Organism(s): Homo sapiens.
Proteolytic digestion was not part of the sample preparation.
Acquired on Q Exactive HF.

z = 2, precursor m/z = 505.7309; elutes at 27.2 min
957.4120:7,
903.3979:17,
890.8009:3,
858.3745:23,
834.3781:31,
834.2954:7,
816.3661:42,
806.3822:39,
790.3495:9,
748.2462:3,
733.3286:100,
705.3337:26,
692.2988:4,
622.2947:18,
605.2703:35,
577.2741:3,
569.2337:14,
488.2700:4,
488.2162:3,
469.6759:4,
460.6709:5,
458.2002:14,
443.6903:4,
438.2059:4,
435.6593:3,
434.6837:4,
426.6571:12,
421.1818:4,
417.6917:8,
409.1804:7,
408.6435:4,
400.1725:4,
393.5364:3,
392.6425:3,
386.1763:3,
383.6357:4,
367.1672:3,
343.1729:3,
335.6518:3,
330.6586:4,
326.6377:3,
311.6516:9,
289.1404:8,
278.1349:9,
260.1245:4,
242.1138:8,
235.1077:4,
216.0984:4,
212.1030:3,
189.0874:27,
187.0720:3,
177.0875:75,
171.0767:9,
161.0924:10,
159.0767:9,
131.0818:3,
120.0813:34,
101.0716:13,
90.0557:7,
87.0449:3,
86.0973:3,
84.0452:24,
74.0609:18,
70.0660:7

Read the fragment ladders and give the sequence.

For precursor m/z 505.7309 and charge 2+: neutral mass 1009.447 Da.

y series from the C-terminal end, starting value H2O + H+ (19.018):
y1 90.0557: +71.0379 = A
y2 177.0875: +87.0318 = S
y3 278.1349: +101.0474 = T
Remainder from the last y ion to MH+: 732.32 = unidentified residues

With a proton (1.007) as the starting point, the b ladder from the N-terminus reads:
b? 187.0720: +186.0647 = a gap that fits W, or A + D, or E + G (order open)
b? 343.1729: +156.1009 = R
b? 458.2002: +115.0273 = D
b? 605.2703: +147.0701 = F
b? 733.3286: +128.0583 = Q
b? 834.3781: +101.0495 = T
Subtracting water and the last b ion from MH+: 158.07 = a gap that fits A + S, or G + T (order open)

From these steps alone: {186.0647}RDFQTSA.

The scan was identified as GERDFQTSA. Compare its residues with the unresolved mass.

The gap of 186.0647 is GE, calculated 186.064.
Its calculated mass is 1009.446 Da, and the precursor gives 1009.447.

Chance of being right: 0.99
Ions assigned:
* 74.0609 = imm T
* 84.0452 = imm E-18
* 90.0557 = y1
* 101.0716 = imm Q
* 120.0813 = imm F
* 159.0767 = a2
* 161.0924 = internal-TS-28
* 171.0767 = internal-TS-18
* 177.0875 = y2
* 187.0720 = b2
* 189.0874 = internal-TS
* 260.1245 = y3-18
* 278.1349 = y3
* 343.1729 = b3
* 367.1672 = b6^2
* 409.1804 = b7-17^2
* 417.6917 = b7^2
* 458.2002 = b4
* 577.2741 = a5
* 605.2703 = b5
* 705.3337 = a6
* 733.3286 = b6
* 806.3822 = y7-18
* 816.3661 = b7-18
* 834.3781 = b7
* 903.3979 = b8-18